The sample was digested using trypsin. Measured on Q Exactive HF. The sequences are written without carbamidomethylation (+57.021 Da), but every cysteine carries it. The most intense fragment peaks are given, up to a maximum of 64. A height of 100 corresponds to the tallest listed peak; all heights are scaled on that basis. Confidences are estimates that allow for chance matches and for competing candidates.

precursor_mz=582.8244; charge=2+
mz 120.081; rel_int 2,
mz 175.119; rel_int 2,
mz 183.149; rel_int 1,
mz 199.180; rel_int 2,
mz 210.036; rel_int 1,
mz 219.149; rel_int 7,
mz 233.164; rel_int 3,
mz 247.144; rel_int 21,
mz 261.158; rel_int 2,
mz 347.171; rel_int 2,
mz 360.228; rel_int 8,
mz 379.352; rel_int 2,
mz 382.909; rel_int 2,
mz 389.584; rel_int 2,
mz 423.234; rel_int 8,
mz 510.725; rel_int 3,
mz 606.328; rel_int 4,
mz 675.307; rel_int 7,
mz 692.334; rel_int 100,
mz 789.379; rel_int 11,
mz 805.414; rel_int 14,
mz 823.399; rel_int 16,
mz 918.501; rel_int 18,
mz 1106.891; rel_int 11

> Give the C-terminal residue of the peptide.
Arginine, i.e. R.

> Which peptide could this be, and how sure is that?
VFLIPGDTFR, 99%

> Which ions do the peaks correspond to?
y6 at 692.33, b2 at 247.14, y8 at 918.50, y7 at 805.41, y3 at 423.23, b3 at 360.23, a2 at 219.15, y6-NH3 at 675.31, internal FL-CO at 233.16, imm(F) at 120.08, y1 at 175.12, internal FL at 261.16